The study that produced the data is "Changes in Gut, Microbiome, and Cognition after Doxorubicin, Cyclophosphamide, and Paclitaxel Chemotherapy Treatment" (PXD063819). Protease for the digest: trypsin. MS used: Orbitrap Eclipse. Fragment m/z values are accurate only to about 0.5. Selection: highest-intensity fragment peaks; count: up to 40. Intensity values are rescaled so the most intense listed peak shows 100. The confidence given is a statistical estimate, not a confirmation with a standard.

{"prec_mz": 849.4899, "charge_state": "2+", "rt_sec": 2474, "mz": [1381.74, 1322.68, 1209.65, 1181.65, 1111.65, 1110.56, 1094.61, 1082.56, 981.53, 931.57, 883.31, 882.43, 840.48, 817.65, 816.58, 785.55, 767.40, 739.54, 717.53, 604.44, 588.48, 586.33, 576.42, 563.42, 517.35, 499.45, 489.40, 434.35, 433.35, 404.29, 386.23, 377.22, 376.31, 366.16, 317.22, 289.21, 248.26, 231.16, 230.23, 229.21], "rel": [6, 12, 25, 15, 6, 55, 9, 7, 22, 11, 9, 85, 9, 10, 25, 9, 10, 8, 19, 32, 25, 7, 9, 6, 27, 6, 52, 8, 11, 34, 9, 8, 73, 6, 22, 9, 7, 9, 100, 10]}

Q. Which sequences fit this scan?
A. [TMT6plex]-SSLSYDVEVIK[TMT6plex], 0.99

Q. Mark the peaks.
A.
a1 289.21
b1 317.22
y1 or a2 376.31
b2-H2O 386.23
b2 404.29
y2 489.40
b3-H2O 499.45
b3 517.35
a4 576.42
b4-H2O 586.33
y3 588.48
b4 604.44
y4 717.53
b5 767.40
y5 816.58
y5 iso1 817.65
parent-H2O++ 840.48
b6 882.43
b6 iso1 883.31
y6 931.57
b7 981.53
a8 1082.56
y7 1094.61
b8 1110.56
b8 iso1 1111.65
y8 1181.65
b9 1209.65
b10 1322.68
y10 1381.74

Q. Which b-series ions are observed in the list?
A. b1, b2, b3, b4, b5, b6, b7, b8, b9 and b10.